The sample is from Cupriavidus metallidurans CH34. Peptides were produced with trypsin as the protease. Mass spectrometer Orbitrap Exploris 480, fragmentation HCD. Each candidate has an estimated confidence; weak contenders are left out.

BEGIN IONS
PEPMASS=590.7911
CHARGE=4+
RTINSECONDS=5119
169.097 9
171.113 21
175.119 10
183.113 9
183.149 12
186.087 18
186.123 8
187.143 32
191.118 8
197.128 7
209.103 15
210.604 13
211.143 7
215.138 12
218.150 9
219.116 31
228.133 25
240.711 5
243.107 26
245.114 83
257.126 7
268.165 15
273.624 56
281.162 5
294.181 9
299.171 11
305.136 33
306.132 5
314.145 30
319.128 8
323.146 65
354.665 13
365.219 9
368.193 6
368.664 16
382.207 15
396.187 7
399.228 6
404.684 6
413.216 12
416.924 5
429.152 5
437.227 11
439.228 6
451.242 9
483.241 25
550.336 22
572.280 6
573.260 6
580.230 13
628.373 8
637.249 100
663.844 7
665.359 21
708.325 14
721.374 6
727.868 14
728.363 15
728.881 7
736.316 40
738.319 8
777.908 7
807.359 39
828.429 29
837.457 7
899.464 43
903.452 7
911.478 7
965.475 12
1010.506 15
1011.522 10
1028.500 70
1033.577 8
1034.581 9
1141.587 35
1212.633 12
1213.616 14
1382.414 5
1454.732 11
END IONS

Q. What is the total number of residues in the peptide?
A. 22 amino acid residues.

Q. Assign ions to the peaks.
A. 294.181 (y2 +FK), 365.219 (y3 +A), 183.113 (y3^2), 550.336 (y4 +K[+57.0215]), 665.359 (y5 +D), 828.429 (y6 +Y), 899.464 (y7 +A), 1028.500 (y8 +E), 1141.587 (y9 +L), 1212.633 (y10 +A), 663.844 (y11^2 +N), 1454.732 (y13 +GA), 727.868 (y13^2), 209.103 (b2 +HA), 323.146 (b3 +N), 210.604 (b4^2 +P), 580.230 (b5 +C[+57.0215]), 637.249 (b6 +G), 319.128 (b6^2), 736.316 (b7 +V), 368.664 (b7^2), 807.359 (b8 +A), 1010.506 (y8-H2O), 305.136 (b3-H2O), 708.325 (a7), 171.113 (internal VA), 186.087 (internal AN), 228.133 (internal GVA), 257.126 (internal ANA), 299.171 (internal NAL), 314.145 (internal GANA), 728.363 (y13^2 13C)

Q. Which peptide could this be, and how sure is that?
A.
1. HANPC[+57.0215]GVAVGANALEAYDK[+57.0215]AFK, fairly confident, 90%

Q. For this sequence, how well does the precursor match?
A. Calculated m/z: 590.7918; error: -1.1 ppm.

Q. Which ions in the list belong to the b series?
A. b2, b3, b4, b5, b6, b7 and b8.

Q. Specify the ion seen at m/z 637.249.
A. The ion observed at m/z 637.249 is b6. It represents the first 6 residues (HANPCG), charge 1+.